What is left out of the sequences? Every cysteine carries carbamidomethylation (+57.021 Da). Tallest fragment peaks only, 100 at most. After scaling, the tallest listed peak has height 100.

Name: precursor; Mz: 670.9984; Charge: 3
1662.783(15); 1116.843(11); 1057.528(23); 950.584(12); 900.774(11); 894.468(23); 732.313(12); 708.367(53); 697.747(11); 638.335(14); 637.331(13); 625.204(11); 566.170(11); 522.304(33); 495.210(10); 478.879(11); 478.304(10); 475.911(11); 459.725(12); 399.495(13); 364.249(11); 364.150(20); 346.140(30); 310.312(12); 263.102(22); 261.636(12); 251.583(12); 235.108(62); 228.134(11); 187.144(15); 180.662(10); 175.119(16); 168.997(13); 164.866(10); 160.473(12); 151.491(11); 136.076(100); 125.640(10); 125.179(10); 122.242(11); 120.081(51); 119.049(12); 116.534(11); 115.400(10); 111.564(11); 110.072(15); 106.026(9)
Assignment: DFTINSLYYSVADFTVR [almost certain, 99%]
Calculated monoisotopic mass: 2009.9735 Da | Mass error: -0.0 ppm | Matched intensity: 54% | Backbone bonds with an ion: 8 of 16 | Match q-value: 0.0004 | Protein: Poly(A) polymerase I (pcnB, P0ABF3) | Organism: Escherichia coli | Observed mass: 2009.973 Da
Peaks accounted for: {"y1": 175.119, "y4": 522.304, "y5": 637.331, "y6": 708.367, "y8": 894.468, "y9": 1057.528, "b2": 263.102, "b3": 364.150, "b3-18": 346.140, "a2": 235.108, "internal IN": 228.134, "immonium F": 120.081, "immonium Y": 136.076}

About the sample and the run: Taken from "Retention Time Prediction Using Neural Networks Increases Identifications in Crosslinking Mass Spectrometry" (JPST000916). organism=Escherichia coli. Sample details: strain: K-12 BW25113; material: cell lysate (soluble high molecular weight proteome); treatment: crosslinked with disuccinimidyl suberate; extract: SEC fractions pooled, SCX and hSAX fractionation; fraction: SCX 18, hSAX 10. The protease used was trypsin. The experiment used Q Exactive as its mass spectrometer.